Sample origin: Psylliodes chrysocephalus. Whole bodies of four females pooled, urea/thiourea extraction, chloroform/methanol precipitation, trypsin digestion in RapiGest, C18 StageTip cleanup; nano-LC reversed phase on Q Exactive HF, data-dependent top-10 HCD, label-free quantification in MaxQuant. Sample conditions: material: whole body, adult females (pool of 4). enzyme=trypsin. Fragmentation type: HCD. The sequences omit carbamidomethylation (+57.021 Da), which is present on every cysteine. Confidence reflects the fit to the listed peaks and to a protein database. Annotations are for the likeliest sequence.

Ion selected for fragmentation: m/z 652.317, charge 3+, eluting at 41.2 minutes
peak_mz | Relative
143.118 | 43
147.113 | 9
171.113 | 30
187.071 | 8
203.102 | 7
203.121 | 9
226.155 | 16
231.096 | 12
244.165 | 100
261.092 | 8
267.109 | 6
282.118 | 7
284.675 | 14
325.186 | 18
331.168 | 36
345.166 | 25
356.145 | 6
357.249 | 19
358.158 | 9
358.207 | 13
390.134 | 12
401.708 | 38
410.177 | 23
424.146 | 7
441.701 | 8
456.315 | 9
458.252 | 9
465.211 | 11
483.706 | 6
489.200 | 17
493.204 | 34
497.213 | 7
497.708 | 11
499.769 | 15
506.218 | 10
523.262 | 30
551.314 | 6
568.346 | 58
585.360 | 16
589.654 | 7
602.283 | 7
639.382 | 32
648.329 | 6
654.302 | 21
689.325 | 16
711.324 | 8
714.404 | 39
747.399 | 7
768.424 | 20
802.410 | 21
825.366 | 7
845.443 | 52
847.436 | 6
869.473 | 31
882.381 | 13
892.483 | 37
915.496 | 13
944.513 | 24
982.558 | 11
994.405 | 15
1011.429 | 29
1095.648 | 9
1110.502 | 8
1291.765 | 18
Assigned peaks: y1 (147.113), y2 (244.165), y3 (357.249), y4 (456.315), y5 (585.360), y6 (714.404), y7 (845.443), y8 (944.513), b3 (282.118), b4 (410.177), b5 (523.262), b6 (654.302), b7 (711.324), b8 (825.366), b9 (882.381), b9^2 (441.701), b10 (1011.429), b10^2 (506.218), b11 (1110.502), y2-H2O (226.155), b10-NH3 (994.405), b10-H2O^2 (497.213), b10-NH3^2 (497.708), internal GE (187.071), internal ME (261.092), internal EEV (358.158), internal MEE (390.134), internal EVME (489.200)
Interpretation: SGHQIMGNGEVMEEVLPK
Confidence in the match: very strong, 99%
Backbone bonds with an ion: 15 of 17; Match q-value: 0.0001; Observed mass: 1953.929 Da
Probably mixed in: VAPEEHPVLLTEAPLNPK [z=3] - b2 (171.113), y3 (358.207), y5 (568.346), y6 (639.382), y7 (768.424), y8 (869.473), y9 (982.558), y12 (1291.765)